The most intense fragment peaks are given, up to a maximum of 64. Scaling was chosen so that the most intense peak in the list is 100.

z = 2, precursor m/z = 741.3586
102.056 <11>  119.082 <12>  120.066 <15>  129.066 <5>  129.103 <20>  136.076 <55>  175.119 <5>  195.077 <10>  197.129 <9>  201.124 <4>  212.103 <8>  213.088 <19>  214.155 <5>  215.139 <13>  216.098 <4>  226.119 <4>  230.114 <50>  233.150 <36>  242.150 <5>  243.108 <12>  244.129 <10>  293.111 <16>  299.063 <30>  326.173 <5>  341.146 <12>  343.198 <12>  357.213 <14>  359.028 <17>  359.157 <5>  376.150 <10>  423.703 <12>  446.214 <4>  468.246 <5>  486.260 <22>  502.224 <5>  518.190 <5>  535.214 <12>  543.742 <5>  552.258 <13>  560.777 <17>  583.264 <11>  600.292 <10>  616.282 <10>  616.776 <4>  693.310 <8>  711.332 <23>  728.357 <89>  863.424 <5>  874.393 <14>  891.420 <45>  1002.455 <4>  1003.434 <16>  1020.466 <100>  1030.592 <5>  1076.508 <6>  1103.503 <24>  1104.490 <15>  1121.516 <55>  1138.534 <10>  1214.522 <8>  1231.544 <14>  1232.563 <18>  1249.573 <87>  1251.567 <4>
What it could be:
1. KDIENQYETQIT [confident]
Modifications: none
Calculated monoisotopic mass: 1480.7046 Da
Error: -1.3 ppm
Matched intensity: 75%
Cleavages seen: 10 of 11
Species: Homo sapiens
Observed mass: 1480.703 Da
Specificity: one end was not made by the enzyme
Peaks accounted for:
102.056 <11> [y1-H2O]  119.082 <12> [?]  120.066 <15> [y1]  129.066 <5> [?]  129.103 <20> [?]  136.076 <55> [immonium Y]  175.119 <5> [?]  195.077 <10> [?]  197.129 <9> [?]  201.124 <4> [?]  212.103 <8> [int TQ-H2O]  213.088 <19> [?]  214.155 <5> [int QI-CO]  215.139 <13> [y2-H2O]  216.098 <4> [?]  226.119 <4> [b2-H2O]  230.114 <50> [int TQ]  233.150 <36> [y2]  242.150 <5> [int QI]  243.108 <12> [int NQ]  244.129 <10> [b2]  293.111 <16> [int YE]  299.063 <30> [?]  326.173 <5> [?]  341.146 <12> [int ETQ-H2O]  343.198 <12> [y3-H2O]  357.213 <14> [b3]  359.028 <17> [?]  359.157 <5> [int ETQ]  376.150 <10> [?]  423.703 <12> [?]  446.214 <4> [b7 2+]  468.246 <5> [b4-H2O]  486.260 <22> [b4]  502.224 <5> [b8-NH3 2+]  518.190 <5> [?]  535.214 <12> [int ENQY]  543.742 <5> [?]  552.258 <13> [b9-H2O 2+]  560.777 <17> [?]  583.264 <11> [?]  600.292 <10> [b5]  616.282 <10> [b10-H2O 2+]  616.776 <4> [b10-NH3 2+]  693.310 <8> [?]  711.332 <23> [b6-NH3]  728.357 <89> [b6]  863.424 <5> [a7]  874.393 <14> [b7-NH3]  891.420 <45> [b7]  1002.455 <4> [b8-H2O]  1003.434 <16> [b8-NH3]  1020.466 <100> [b8]  1030.592 <5> [?]  1076.508 <6> [?]  1103.503 <24> [b9-H2O]  1104.490 <15> [b9-NH3]  1121.516 <55> [b9]  1138.534 <10> [?]  1214.522 <8> [?]  1231.544 <14> [?]  1232.563 <18> [?]  1249.573 <87> [b10]  1251.567 <4> [?]

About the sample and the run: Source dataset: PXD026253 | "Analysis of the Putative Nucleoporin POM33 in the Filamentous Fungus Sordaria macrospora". Organism: Sordaria macrospora. Recorded for this sample: material: mycelium; medium: biomalt maize medium (BMM), liquid; time: 3 days growth; extract: anti-TagRFP-T pulldown, in-gel tryptic digest. The proteins were cleaved with trypsin. Mass spectrometer used: Q Exactive HF. Multiply charged fragments may be listed at their singly charged m/z, since the data were charge-deconvoluted.